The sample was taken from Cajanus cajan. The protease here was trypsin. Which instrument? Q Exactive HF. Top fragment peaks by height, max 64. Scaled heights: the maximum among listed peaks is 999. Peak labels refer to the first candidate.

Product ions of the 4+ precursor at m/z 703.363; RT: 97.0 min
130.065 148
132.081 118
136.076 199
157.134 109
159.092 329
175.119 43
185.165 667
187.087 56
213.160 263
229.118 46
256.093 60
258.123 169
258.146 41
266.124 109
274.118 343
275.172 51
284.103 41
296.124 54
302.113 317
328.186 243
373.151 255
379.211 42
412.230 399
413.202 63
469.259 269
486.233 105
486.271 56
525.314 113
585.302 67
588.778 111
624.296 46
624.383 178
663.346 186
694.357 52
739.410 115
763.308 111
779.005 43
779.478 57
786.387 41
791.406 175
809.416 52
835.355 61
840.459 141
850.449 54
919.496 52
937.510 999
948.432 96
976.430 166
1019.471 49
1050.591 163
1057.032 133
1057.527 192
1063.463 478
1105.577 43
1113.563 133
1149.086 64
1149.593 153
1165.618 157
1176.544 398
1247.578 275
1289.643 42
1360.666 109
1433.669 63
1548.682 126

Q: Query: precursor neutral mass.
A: 2809.423 Da, where the mass equals 4 times (m/z − 1.00728).

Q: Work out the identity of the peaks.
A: 275.17 is y2 +QK | 412.23 is y3 +H | 525.31 is y4 +L | 624.38 is y5 +V | 739.41 is y6 +D | 840.46 is y7 +T | 937.51 is y8 +P | 469.26 is y8^2 | 1050.59 is y9 +L | 1165.62 is y10 +D | 1057.03 is y19^2 | 1113.56 is y20^2 +L | 1149.09 is y21^2 +A | 213.16 is b2 +VL | 328.19 is b3 +D | 585.30 is b5 +WA | 258.15 is y2-17 | 919.50 is y8-18 | 185.17 is a2 | 229.12 is internal LD | 258.12 is internal WA | 266.12 is internal HQ | 274.12 is internal DW-28 | 302.11 is internal DW | 373.15 is internal DWA | 379.21 is internal LHQ | 413.20 is internal PTDV | 486.23 is internal LDWA | 663.35 is internal PTDVLH | 136.08 is imm(Y) | 159.09 is imm(W) | 1057.53 is y19^2 iso1 | 1149.59 is y21^2 iso1

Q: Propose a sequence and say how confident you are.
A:
  VLDWALSGRPGGC[Carbamidomethyl]YLDLPTDVLHQK (very high)

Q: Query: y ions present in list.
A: y2, y3, y4, y5, y6, y7, y8, y9, y10, y19, y20 and y21.

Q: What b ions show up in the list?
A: b2, b3 and b5.

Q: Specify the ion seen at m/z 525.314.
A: At m/z 525.314 the ion is y4, which denotes the last 4 residues (LHQK), charge 1+.